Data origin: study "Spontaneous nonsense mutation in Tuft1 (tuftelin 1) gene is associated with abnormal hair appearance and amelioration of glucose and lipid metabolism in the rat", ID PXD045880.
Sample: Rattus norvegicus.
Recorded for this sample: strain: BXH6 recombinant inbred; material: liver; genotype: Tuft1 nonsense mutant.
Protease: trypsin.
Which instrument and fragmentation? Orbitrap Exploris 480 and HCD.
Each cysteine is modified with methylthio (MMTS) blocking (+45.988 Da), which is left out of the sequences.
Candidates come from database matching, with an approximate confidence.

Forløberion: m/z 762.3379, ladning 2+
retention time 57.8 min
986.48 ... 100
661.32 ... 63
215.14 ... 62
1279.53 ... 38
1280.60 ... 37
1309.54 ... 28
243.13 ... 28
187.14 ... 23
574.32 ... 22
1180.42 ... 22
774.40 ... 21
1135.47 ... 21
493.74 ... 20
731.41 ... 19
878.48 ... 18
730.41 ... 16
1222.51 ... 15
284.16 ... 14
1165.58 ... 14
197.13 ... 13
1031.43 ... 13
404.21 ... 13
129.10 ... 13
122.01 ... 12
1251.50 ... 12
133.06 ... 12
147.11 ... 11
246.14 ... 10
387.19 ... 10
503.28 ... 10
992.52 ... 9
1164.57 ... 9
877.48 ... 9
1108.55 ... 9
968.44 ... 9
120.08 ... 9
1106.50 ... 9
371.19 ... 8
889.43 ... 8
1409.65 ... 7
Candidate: LTSSCPDLPSQSDK
Confidence in the match: 0.99
Mods: only the fixed ones
Elemental formula: C61H102N16O25S2
Mass error: -2.0 ppm
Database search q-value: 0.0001
Species: Rattus norvegicus
Order not shown by the fragments: L1-T2, P9-D13
Peak annotations:
986.48 ... 100 <y9>
661.32 ... 63 <y6>
215.14 ... 62 <b2>
1279.53 ... 38 <?>
1280.60 ... 37 <?>
1309.54 ... 28 <y12>
243.13 ... 28 <?>
187.14 ... 23 <a2>
574.32 ... 22 <?>
1180.42 ... 22 <?>
774.40 ... 21 <y7>
1135.47 ... 21 <y10>
493.74 ... 20 <y9++>
731.41 ... 19 <?>
878.48 ... 18 <?>
730.41 ... 16 <?>
1222.51 ... 15 <y11>
284.16 ... 14 <b3-H2O>
1165.58 ... 14 <?>
197.13 ... 13 <b2-H2O>
1031.43 ... 13 <?>
404.21 ... 13 <?>
129.10 ... 13 <y1-H2O>
122.01 ... 12 <?>
1251.50 ... 12 <?>
133.06 ... 12 <?>
147.11 ... 11 <y1>
246.14 ... 10 <?>
387.19 ... 10 <?>
503.28 ... 10 <?>
992.52 ... 9 <?>
1164.57 ... 9 <?>
877.48 ... 9 <?>
1108.55 ... 9 <?>
968.44 ... 9 <?>
120.08 ... 9 <?>
1106.50 ... 9 <?>
371.19 ... 8 <b4-H2O>
889.43 ... 8 <y8>
1409.65 ... 7 <?>